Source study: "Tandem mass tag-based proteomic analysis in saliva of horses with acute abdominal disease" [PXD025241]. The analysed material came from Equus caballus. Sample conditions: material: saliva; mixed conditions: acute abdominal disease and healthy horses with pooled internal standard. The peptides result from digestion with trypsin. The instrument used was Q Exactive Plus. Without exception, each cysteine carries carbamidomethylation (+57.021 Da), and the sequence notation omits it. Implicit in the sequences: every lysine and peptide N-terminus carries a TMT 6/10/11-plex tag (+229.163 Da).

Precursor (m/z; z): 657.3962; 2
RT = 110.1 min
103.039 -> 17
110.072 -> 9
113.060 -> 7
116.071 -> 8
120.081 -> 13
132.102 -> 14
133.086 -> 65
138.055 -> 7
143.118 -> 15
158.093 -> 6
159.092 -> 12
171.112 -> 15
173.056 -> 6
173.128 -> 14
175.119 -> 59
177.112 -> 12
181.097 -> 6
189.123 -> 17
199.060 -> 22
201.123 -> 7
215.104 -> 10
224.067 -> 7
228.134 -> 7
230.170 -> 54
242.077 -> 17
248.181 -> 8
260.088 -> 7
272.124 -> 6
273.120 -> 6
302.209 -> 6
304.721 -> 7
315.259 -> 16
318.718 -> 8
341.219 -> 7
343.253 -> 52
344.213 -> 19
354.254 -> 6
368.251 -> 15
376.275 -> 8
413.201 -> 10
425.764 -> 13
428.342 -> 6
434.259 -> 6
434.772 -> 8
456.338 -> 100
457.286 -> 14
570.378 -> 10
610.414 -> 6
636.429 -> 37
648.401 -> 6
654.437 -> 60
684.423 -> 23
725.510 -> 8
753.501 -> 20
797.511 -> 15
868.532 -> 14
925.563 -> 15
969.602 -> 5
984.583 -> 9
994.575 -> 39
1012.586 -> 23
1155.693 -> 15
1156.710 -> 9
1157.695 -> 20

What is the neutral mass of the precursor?
In daltons, 1312.778, from (m/z − 1.00728) × 2.

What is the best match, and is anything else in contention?
  ILPTVDGSLGL [99%]

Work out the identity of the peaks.
mz,ion
132.102,y1+
189.123,y2+
302.209,y3+
343.253,b1+
456.338,b2+
654.437,b4+
753.501,b5+
868.532,b6+
1012.586,b8+
171.112,y2-H2O+
636.429,b4-H2O+
994.575,b8-H2O+
315.259,a1+
428.342,a2+
725.510,a5+
242.077,internal DGS-H2O
260.088,internal DGS
272.124,internal VDG
413.201,internal PTVD
230.170,tag ion

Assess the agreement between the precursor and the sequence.
Calculated m/z 657.3975 implies an error of -2.0 ppm.

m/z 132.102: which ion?
The m/z 132.102 peak is y1+, meaning the last residue (L), charge 1+.

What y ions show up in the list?
y1, y2 and y3.

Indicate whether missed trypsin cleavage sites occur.
No site was missed.